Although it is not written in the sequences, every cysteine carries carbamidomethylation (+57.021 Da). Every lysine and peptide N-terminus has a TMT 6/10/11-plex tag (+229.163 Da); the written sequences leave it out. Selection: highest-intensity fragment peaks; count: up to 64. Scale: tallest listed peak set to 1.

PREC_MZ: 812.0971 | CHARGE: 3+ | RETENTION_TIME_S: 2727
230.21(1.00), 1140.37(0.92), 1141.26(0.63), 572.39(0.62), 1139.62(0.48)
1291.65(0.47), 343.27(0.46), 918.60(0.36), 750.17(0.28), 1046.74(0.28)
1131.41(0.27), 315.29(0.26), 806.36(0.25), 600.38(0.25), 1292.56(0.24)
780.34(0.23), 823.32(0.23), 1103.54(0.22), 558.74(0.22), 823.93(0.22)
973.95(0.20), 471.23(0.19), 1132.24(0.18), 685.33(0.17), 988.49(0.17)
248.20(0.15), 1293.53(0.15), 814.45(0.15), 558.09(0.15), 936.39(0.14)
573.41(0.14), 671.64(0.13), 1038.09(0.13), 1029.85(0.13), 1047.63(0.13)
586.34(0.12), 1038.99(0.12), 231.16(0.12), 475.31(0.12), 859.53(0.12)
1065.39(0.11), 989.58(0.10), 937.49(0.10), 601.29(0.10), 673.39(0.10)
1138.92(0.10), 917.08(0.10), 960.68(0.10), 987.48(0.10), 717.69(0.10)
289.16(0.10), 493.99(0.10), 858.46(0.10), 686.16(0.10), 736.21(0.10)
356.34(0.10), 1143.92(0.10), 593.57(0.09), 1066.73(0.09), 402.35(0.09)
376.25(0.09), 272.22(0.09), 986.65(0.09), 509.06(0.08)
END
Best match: IQEGKEPEEFWNSLGGR [almost certain]
Modified residues: only the fixed ones | Precursor error: +0.0 ppm | Share of listed intensity explained: 35% | Bonds covered: 9 of 16 | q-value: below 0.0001 | Protein match: Scinderin (Scin, Q60604) | Position in protein: 580-596 | Organism: Mus musculus | Residues the ladder does not order: Q2-E3, K5-E6, P7-E8, W11-S13, G15-R17
Explained peaks: y3-NH3 (272.22); y3 (289.16); a1 (315.29); b1 (343.27); y4 (402.35); b2 or y5-H2O (471.23); a3 or b6++ (572.39); y6-NH3 (586.34); y13+++ (593.57); b3 (600.38); b3 isotope (601.29); b8++ (685.33); b9++ (750.17); precursor-H2O+++ (806.36); b10++ (823.32); y8 (936.39); y8 isotope (937.49); y16++ (1046.74); y9 (1065.39); y11 (1291.65); y11 isotope (1292.56)

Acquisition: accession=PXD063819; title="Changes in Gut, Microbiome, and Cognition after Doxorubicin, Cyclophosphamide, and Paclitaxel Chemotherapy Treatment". The sample was obtained from Mus musculus. Proteolysis was carried out with trypsin. MS used: Orbitrap Eclipse. The fragment scans are low resolution (about ±0.5 m/z).